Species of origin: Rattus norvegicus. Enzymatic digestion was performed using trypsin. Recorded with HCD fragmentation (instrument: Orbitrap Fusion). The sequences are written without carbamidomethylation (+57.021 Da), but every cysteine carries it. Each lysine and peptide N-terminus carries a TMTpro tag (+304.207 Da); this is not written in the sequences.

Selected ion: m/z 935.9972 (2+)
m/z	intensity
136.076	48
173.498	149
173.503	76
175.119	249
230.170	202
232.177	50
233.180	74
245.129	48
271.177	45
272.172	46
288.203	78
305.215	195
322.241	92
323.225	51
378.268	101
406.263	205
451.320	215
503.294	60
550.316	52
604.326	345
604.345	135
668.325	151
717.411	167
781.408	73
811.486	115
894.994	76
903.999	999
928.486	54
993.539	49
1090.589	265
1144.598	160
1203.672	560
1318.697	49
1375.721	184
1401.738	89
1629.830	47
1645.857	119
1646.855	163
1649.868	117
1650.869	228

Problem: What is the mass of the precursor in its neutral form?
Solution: The neutral mass is 1869.980 Da, from (m/z − 1.00728) × 2.

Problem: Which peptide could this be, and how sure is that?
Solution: TM(+15.99)DLPFLETNTLR [0.99]

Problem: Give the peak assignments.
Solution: 175.119 = y(1) | 288.203 = y(2) | 503.294 = y(4) | 604.345 = y(5) | 993.539 = y(8) | 1090.589 = y(9) | 1203.672 = y(10) | 1318.697 = y(11) | 406.263 = b(1) | 668.325 = b(3) | 781.408 = b(4) | 271.177 = y(2)-NH3 | 1401.738 = y(12)-CH4SO | 604.326 = b(3)-CH4SO | 717.411 = b(4)-CH4SO | 378.268 = a(1) | 903.999 = precursor-CH4SO²⁺ | 305.215 = cleaved tag

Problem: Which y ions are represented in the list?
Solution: y1, y2, y4, y5, y8, y9, y10 and y11.

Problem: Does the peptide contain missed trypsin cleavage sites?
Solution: No.

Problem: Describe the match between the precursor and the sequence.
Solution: The error is -1.7 ppm relative to the theoretical m/z of 935.9988.

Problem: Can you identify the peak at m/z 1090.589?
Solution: The ion at m/z 1090.589 is y(9), corresponding to the last 9 residues (PFLETNTLR), charge 1+.